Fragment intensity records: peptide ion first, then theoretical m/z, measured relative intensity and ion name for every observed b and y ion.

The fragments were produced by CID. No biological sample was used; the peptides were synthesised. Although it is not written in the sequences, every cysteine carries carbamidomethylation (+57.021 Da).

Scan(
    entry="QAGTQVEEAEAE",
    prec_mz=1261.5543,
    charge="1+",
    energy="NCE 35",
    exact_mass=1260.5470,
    peakList=[(486.231,133,"b5"),(585.299,333,"b6"),(677.262,67,"y6"),(714.342,666,"b7"),(843.384,599,"b8"),(904.389,200,"y8"),(914.421,466,"b9"),(1005.437,133,"y9"),(1043.464,999,"b10"),(1062.459,200,"y10"),(1114.501,599,"b11")]
)

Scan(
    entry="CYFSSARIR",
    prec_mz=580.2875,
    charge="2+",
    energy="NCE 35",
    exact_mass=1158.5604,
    peakList=[(175.119,288,"y1"),(258.174,96,"y4^2+"),(288.203,211,"y2"),(301.690,96,"y5^2+"),(324.101,692,"b2"),(345.206,269,"y6^2+"),(418.741,346,"y7^2+"),(436.690,135,"b7^2+"),(444.304,211,"y3"),(471.170,884,"b3"),(493.232,211,"b8^2+"),(500.272,403,"y8^2+"),(515.341,307,"y4"),(558.202,999,"b4"),(602.373,269,"y5"),(645.234,96,"b5"),(689.405,596,"y6"),(716.271,135,"b6"),(836.474,480,"y7"),(872.372,538,"b7"),(985.456,749,"b8"),(999.537,19,"y8")]
)

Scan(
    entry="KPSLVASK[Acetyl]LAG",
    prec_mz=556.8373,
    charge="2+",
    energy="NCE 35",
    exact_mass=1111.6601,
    peakList=[(226.155,20,"b2"),(260.160,60,"y3"),(313.187,20,"b3"),(426.271,110,"b4"),(427.261,60,"b8^2+"),(430.266,50,"y4"),(483.803,669,"b9^2+"),(517.298,80,"y5"),(519.321,999,"b10^2+"),(525.340,260,"b5"),(588.335,80,"y6"),(596.377,170,"b6"),(683.409,80,"b7"),(687.404,40,"y7"),(853.514,290,"b8"),(887.520,10,"y9"),(966.598,450,"b9")]
)

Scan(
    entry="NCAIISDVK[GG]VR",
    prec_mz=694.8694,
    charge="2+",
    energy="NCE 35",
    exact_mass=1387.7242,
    peakList=[(274.187,70,"y2"),(275.081,300,"b2"),(346.118,609,"b3"),(409.230,20,"y6^2+"),(459.202,440,"b4"),(465.772,20,"y7^2+"),(516.325,190,"y3"),(522.314,30,"y8^2+"),(557.833,30,"y9^2+"),(558.279,40,"b9^2+"),(572.286,270,"b5"),(615.394,210,"y4"),(637.848,440,"y10^2+"),(659.318,120,"b6"),(730.421,240,"y5"),(774.345,100,"b7"),(817.453,859,"y6"),(873.413,70,"b8"),(930.537,999,"y7"),(1043.621,300,"y8"),(1114.658,210,"y9"),(1115.551,200,"b9"),(1214.620,110,"b10")]
)

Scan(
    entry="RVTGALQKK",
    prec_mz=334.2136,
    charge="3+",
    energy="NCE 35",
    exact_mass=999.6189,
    peakList=[(147.113,125,"y1"),(202.137,36,"y3^2+"),(243.145,54,"b5^2+"),(256.177,464,"b2"),(258.679,339,"y4^2+"),(275.208,125,"y2"),(294.197,161,"y5^2+"),(299.687,36,"b6^2+"),(322.708,428,"y6^2+"),(357.224,54,"b3"),(363.716,54,"b7^2+"),(373.232,36,"y7^2+"),(403.266,482,"y3"),(414.246,446,"b4"),(422.766,18,"y8^2+"),(427.764,89,"b8^2+"),(485.283,999,"b5"),(516.350,285,"y4"),(587.388,18,"y5"),(598.367,89,"b6"),(644.409,36,"y6"),(726.426,36,"b7")]
)

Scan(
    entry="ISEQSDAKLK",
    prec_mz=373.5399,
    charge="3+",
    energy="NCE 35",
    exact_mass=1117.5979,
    peakList=[(147.113,20,"y1"),(201.123,100,"b2"),(230.168,150,"y4^2+"),(260.197,20,"y2"),(330.166,30,"b3"),(331.198,30,"y6^2+"),(388.292,10,"y3"),(395.227,50,"y7^2+"),(430.211,10,"b8^2+"),(458.225,20,"b4"),(459.329,330,"y4"),(486.753,20,"b9^2+"),(503.264,999,"y9^2+"),(574.356,10,"y5"),(660.284,30,"b6"),(661.388,30,"y6")]
)

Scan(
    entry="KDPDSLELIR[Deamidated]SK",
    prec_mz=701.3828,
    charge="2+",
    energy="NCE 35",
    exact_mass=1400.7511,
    peakList=[(234.145,350,"y2"),(244.129,180,"b2"),(373.724,40,"y6^2+"),(391.230,150,"y3"),(430.266,20,"y7^2+"),(456.209,230,"b4"),(504.314,110,"y4"),(506.271,20,"b9^2+"),(543.241,30,"b5"),(579.822,310,"y10^2+"),(584.814,20,"b10^2+"),(617.398,150,"y5"),(628.330,120,"b11^2+"),(637.335,170,"y11^2+"),(656.325,160,"b6"),(746.441,140,"y6"),(785.368,100,"b7"),(859.525,110,"y7"),(898.452,120,"b8"),(946.557,280,"y8"),(1011.536,400,"b9"),(1061.584,20,"y9"),(1158.636,999,"y10"),(1168.621,60,"b10"),(1255.653,50,"b11"),(1273.663,380,"y11")]
)

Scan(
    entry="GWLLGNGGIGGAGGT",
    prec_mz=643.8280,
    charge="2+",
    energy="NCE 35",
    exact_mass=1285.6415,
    peakList=[(234.108,22,"y3"),(244.108,163,"b2"),(305.146,11,"y4"),(357.192,478,"b3"),(362.167,33,"y5"),(419.188,217,"y6"),(470.276,510,"b4"),(527.298,348,"b5"),(532.273,65,"y7"),(589.294,119,"y8"),(698.362,43,"b7"),(755.383,43,"b8"),(760.358,119,"y10"),(817.380,999,"y11"),(868.468,228,"b9"),(925.489,98,"b10"),(930.464,358,"y12"),(1043.548,11,"y13"),(1053.548,369,"b12"),(1110.569,43,"b13"),(1167.591,76,"b14")]
)

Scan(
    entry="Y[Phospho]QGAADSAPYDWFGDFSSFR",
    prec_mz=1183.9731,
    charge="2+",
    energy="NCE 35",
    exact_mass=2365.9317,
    peakList=[(372.096,10,"b2"),(409.219,30,"y3"),(496.251,40,"y4"),(500.154,20,"b4"),(571.191,20,"b5"),(643.320,90,"y5"),(686.218,40,"b6"),(758.347,40,"y6"),(773.250,30,"b7"),(797.852,10,"y13^2+"),(815.368,180,"y7"),(844.287,300,"b8"),(898.881,20,"y15^2+"),(934.400,30,"y16^2+"),(962.437,170,"y8"),(998.429,70,"y18^2+"),(1062.458,230,"y19^2+"),(1104.403,30,"b10"),(1148.516,220,"y9"),(1219.430,60,"b11"),(1263.543,110,"y10"),(1405.510,50,"b12"),(1426.606,20,"y11"),(1523.659,999,"y12"),(1552.578,60,"b13"),(1594.696,140,"y13"),(1609.599,10,"b14"),(1681.728,130,"y14"),(1724.626,30,"b15"),(1796.755,80,"y15"),(1867.792,60,"y16"),(1871.695,20,"b16"),(1958.727,10,"b17"),(1995.851,20,"y18")]
)

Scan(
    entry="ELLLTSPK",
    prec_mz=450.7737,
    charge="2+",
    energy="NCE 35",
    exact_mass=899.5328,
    peakList=[(243.134,40,"b2"),(244.166,50,"y2"),(331.198,719,"y3"),(356.218,30,"b3"),(432.245,999,"y4"),(469.302,20,"b4"),(545.329,380,"y5"),(570.350,10,"b5"),(658.413,140,"y6")]
)

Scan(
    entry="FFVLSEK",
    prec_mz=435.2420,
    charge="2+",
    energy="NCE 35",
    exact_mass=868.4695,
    peakList=[(295.144,390,"b2"),(363.187,80,"y3"),(394.213,110,"b3"),(476.271,210,"y4"),(507.297,20,"b4"),(575.340,999,"y5"),(722.408,90,"y6"),(723.371,30,"b6")]
)

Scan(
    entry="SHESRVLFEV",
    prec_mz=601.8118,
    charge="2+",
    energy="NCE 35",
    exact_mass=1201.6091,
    peakList=[(225.098,100,"b2"),(247.129,20,"y2"),(299.141,20,"b5^2+"),(348.675,10,"b6^2+"),(354.141,60,"b3"),(394.197,50,"y3"),(405.217,80,"b7^2+"),(425.245,10,"y7^2+"),(441.173,20,"b4"),(478.751,250,"b8^2+"),(507.281,20,"y4"),(543.272,999,"b9^2+"),(558.296,150,"y9^2+"),(696.342,70,"b6"),(762.451,40,"y6"),(809.426,260,"b7"),(849.483,110,"y7"),(956.495,160,"b8"),(978.525,220,"y8"),(1085.537,20,"b9")]
)